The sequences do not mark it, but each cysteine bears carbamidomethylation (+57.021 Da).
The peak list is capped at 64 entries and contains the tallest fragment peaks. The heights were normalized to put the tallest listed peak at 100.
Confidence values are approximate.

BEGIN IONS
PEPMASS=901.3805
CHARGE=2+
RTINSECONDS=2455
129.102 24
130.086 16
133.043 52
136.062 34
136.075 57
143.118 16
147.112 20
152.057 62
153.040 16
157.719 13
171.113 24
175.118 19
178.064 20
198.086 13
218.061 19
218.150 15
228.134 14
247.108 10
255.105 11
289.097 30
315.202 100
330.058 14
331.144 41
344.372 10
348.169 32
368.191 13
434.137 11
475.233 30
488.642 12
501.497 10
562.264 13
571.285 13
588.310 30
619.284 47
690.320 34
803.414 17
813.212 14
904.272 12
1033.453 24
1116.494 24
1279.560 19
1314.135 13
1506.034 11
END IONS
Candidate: LGCQYM(+15.99)DDLAGSCPAK (prob. 99%)
Modifications: oxidation on M6 | Theoretical neutral mass: 1800.7481 Da | Precursor mass error: -0.9 ppm | Share of listed intensity explained: 61% | Backbone bonds with an ion: 11 of 15 | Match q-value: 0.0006 | Protein match: VWFA domain-containing protein (PROFUN_06232, A0A2P6NE45) | Position in protein: 524-539 | Taxon: Planoprotostelium fungivorum | Residues the ladder does not order: L1-G2, Q4-M6
Assigned peaks: 147.112 = y1 | 218.150 = y2 | 315.202 = y3 | 475.233 = y4 | 562.264 = y5 | 619.284 = y6 | 690.320 = y7 | 803.414 = y8 | 1033.453 = y10 | 171.113 = b2 | 331.144 = b3 | 129.102 = y1-H2O | 130.086 = y1-NH3 | 1116.494 = y11-CH4SO | 1279.560 = y12-CH4SO | 143.118 = a2 | 218.061 = int. GC | 289.097 = int. CQ | 133.043 = imm. C(cam) | 136.075 = imm. Y

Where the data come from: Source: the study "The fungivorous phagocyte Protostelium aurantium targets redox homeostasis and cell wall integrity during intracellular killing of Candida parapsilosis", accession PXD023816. Organisms in this study: Lodderomyces parapsilosis and Planoprotostelium fungivorum. The study examines how the fungivorous amoeba Protostelium aurantium kills the pathogenic yeast Candida parapsilosis. Intracellular vesicles (cytoplasmic granules) of amoebae fed on C. parapsilosis were isolated, acid-extracted and analysed by proteomics to identify fungolytic vesicular proteins. Amoebae sonicated; granule-enriched pellet extracted with 2% acetic acid, concentrated (10 kDa filter), reduced, alkylated, precipitated, trypsin/LysC digested; nano-LC (Acclaim PepMap C18, 50 cm) on Q Exactive HF, positive mode, data-dependent Top15 HCD. Protein digestion was performed with trypsin. Data were collected on Q Exactive HF.